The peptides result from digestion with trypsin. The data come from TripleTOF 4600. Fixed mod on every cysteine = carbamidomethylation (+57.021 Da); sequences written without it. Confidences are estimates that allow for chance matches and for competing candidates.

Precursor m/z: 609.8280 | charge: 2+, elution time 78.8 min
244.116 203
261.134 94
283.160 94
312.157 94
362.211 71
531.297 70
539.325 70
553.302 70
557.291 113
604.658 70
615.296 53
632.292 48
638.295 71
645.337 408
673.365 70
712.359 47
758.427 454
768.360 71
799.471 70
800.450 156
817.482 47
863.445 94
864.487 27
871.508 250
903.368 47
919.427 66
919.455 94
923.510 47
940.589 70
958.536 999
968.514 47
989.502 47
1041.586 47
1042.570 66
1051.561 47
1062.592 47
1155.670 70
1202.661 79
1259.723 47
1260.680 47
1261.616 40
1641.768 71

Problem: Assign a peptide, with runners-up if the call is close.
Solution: LM(ox)SLINENIR (confident, 99%)

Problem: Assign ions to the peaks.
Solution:
  531.297 y4
  645.337 y5
  758.427 y6
  871.508 y7
  958.536 y8
  553.302 y9^2
  261.134 b2
  1041.586 y9-64

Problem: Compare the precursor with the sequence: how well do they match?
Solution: Against the calculated m/z of 609.8292, the error is -1.9 ppm.

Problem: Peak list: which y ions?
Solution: y4, y5, y6, y7, y8 and y9.